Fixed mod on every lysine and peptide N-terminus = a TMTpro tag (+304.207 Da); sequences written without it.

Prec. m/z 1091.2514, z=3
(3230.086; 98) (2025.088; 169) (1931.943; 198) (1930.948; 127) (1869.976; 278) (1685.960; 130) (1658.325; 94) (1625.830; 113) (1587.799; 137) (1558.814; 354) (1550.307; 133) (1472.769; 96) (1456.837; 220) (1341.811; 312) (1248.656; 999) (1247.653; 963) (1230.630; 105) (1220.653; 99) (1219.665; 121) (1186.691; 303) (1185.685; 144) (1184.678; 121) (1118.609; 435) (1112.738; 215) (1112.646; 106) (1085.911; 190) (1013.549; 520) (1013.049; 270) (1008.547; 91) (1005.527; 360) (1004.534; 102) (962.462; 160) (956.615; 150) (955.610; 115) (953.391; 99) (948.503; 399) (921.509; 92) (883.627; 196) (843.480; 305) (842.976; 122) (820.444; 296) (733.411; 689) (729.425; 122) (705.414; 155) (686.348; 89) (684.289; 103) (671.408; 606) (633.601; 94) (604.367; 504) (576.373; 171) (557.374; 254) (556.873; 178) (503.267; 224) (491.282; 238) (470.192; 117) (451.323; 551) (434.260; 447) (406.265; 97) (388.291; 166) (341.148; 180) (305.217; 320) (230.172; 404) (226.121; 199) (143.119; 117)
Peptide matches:
1) EGLESQGLEPQDEVDGGDTQKK (confidence 99%)
Modified residues: only the fixed ones; Molecular formula: C120[13C]21H230N30[15N]6O51; Calculated mass: 3270.7037 Da; Matched intensity: 70%; Bond coverage: 16 of 21; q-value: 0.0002; Species: Mus musculus; Residues whose order the peaks leave open: P10-Q11, E13-V14, G16-D18, T19-Q20
Annotated peaks: 226.121 [PQ internal], 305.217 [tag ion], 341.148 [PQD internal], 406.265 [a1], 434.260 [b1], 451.323 [y1], 470.192 [EPQD internal], 491.282 [b2], 556.873 [y4++], 576.373 [a3], 604.367 [b3], 671.408 [y7++], 684.289 [PQDEVD internal], 705.414 [a4], 733.411 [b4], 820.444 [b5], 842.976 [y10++], 883.627 [y2], 948.503 [b6], 1004.534 [y13-NH3++], 1005.527 [b7], 1013.049 [y13++], 1013.549 [y13++ isotope], 1112.738 [y4], 1118.609 [b8], 1219.665 [a9], 1230.630 [b9-NH3], 1247.653 [b9], 1248.656 [b9 isotope], 1341.811 [y7], 1456.837 [y8], 1472.769 [b11], 1587.799 [b12], 1930.948 [b15], 1931.943 [b15 isotope], 2025.088 [y13]

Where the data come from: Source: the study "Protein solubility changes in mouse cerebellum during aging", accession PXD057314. Sampled organism(s): Mus musculus. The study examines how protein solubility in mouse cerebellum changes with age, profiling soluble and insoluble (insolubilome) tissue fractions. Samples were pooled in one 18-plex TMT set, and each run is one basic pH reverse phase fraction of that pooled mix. Conditions of this sample: run type: fraction series; material: cerebellum; fraction: 42. The protease used was trypsin. Spectra were recorded on Orbitrap Exploris 480 using HCD fragmentation.